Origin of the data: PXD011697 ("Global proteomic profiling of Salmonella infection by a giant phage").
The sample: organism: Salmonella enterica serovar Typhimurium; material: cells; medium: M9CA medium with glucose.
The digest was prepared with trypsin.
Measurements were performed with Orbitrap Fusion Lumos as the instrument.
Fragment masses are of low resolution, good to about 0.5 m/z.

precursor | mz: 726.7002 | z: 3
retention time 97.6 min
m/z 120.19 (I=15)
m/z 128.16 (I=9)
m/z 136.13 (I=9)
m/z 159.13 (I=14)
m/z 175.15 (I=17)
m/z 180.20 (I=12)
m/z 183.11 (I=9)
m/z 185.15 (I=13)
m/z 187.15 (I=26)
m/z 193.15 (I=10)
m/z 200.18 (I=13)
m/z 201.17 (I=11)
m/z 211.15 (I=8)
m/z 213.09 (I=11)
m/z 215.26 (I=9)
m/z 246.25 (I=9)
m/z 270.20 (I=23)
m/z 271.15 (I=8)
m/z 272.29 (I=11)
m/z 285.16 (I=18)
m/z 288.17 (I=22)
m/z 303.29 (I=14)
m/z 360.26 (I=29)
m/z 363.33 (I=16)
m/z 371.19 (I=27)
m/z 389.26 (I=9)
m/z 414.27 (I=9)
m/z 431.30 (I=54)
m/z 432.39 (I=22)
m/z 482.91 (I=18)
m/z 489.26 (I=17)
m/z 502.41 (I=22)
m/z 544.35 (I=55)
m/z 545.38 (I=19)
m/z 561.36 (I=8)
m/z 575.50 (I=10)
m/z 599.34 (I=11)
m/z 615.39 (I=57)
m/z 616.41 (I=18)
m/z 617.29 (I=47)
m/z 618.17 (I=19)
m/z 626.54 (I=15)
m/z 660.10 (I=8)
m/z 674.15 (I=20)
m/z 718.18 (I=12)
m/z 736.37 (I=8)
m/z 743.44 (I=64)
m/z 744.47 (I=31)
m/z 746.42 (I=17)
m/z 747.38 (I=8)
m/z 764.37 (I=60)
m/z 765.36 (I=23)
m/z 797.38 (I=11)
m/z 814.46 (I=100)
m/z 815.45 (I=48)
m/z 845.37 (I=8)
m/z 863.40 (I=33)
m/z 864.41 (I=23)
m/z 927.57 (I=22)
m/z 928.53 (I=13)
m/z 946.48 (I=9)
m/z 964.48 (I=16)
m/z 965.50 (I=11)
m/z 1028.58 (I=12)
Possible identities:
  (+42.01)-LM(+15.99)GEQFVTGETIAQALANAR (good)
Precursor mass error: +0.0 ppm; Cleavages seen: 16 of 19; Observed mass: 2177.079 Da
Labelled peaks:
y1 175.15
y2 246.25
y3 360.26
y4 431.30
y5 544.35
y6 615.39
y7 743.44
y8 814.46
y9 927.57
y10 1028.58
b2 303.29
b4 489.26
b5 617.29
b6 764.37
b7 863.40
b8 964.48
b11^2+ 626.54
y4-NH3 414.27
b2-H2O 285.16
b8-H2O 946.48
a1 128.16
a6 736.37
immonium F 120.19
y5 iso1 545.38
y6 iso1 616.41
b5 iso1 618.17
y7 iso1 744.47
b6 iso1 765.36
y8 iso1 815.45
b7 iso1 864.41
y9 iso1 928.53
b8 iso1 965.50